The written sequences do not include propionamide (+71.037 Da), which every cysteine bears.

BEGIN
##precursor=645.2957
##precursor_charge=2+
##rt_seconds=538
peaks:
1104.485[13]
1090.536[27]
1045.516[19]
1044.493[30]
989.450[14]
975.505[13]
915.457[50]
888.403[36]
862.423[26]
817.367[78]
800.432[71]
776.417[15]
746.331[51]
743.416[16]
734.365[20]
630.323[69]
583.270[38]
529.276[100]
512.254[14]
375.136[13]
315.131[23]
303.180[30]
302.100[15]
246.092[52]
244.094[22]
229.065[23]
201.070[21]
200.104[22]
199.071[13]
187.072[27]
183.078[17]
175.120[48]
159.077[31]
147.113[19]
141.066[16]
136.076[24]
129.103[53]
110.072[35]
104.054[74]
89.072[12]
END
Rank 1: MNEDGLTPEQR
Match confidence: very strong
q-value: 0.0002; From protein: Visinin-like protein 1 (VSNL1, P62760); Position in protein: 140-150
Ions assigned:
175.120  y1
303.180  y2
529.276  y4
630.323  y5
743.416  y6
800.432  y7
915.457  y8
1044.493  y9
246.092  b2
375.136  b3
512.254  y4-NH3
229.065  b2-NH3
244.094  int. NE
302.100  int. EDG
104.054  imm M

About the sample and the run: Sample source (organism): Homo sapiens. Digested with trypsin. Precursors were fragmented using HCD; instrument: Q Exactive HF.